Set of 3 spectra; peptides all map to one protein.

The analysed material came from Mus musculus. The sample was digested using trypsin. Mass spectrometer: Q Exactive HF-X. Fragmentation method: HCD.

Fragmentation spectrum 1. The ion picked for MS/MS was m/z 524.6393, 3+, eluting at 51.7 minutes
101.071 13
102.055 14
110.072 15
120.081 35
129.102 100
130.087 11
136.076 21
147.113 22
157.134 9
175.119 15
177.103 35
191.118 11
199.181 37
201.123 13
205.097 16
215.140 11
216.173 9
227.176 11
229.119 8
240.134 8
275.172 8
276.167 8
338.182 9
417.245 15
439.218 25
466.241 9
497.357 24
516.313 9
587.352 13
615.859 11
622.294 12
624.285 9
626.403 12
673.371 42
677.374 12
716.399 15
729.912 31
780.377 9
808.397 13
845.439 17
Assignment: ILDLEKDKTQLQK
Confidence: very high
Could also be: none in contention
Interpreted peaks: 101.071 (imm Q); 102.055 (imm E); 129.102 (y1-18); 130.087 (y1-17); 147.113 (y1); 199.181 (a2); 227.176 (b2); 275.172 (y2); 516.313 (y4); 615.859 (y10^2); 673.371 (y11^2); 729.912 (y12^2)

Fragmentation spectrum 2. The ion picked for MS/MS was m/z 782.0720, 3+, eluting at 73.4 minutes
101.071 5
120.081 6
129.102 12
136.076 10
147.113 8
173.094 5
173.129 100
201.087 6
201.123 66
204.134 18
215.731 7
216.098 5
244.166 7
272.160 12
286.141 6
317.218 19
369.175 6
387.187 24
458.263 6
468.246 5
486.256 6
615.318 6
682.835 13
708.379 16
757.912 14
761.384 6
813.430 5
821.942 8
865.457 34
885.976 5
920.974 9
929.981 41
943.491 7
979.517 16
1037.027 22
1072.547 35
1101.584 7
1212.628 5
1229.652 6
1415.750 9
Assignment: SLADVESQVSVQNQEKDAVLGK
Confidence: very high
Could also be: none in contention
Interpreted peaks: 101.071 (imm Q); 129.102 (y1-18); 147.113 (y1); 173.129 (a2); 201.123 (b2); 204.134 (y2); 216.098 (int. SQ); 244.166 (y5^2); 272.160 (b3); 286.141 (int. ADV); 317.218 (y3); 369.175 (b4-18); 387.187 (b4); 458.263 (a5); 468.246 (b5-18); 486.256 (b5); 708.379 (y13^2); 757.912 (y14^2); 813.430 (y15-17^2); 821.942 (y15^2); 865.457 (y16^2); 920.974 (y17-18^2); 929.981 (y17^2); 979.517 (y18^2); 1037.027 (y19^2); 1072.547 (y20^2); 1101.584 (y10); 1212.628 (y11-17); 1229.652 (y11); 1415.750 (y13)

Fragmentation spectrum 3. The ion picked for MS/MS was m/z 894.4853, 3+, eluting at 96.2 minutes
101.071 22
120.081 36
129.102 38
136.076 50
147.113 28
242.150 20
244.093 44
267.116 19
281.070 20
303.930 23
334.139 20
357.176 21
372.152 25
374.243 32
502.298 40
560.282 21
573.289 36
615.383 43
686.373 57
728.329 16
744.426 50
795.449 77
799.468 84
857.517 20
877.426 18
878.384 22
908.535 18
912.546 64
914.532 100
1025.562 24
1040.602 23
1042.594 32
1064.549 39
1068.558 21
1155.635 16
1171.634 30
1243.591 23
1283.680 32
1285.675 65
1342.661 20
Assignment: KSEEVLLLQDQINEQGLEIQNLK
Confidence: very high
Could also be: none in contention
Interpreted peaks: 101.071 (imm Q); 129.102 (y1-18); 147.113 (y1); 242.150 (int. LQ); 244.093 (int. QD); 357.176 (int. LQD); 372.152 (int. QDQ); 374.243 (y3); 502.298 (y4); 573.289 (b5); 615.383 (y5); 686.373 (b6); 744.426 (y6); 857.517 (y7); 912.546 (b8); 914.532 (y8); 1025.562 (y9-17); 1040.602 (b9); 1042.594 (y9); 1155.635 (b10); 1171.634 (y10); 1283.680 (b11); 1285.675 (y11)

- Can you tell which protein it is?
  Golgb1 protein (Golgb1, B2RWW2).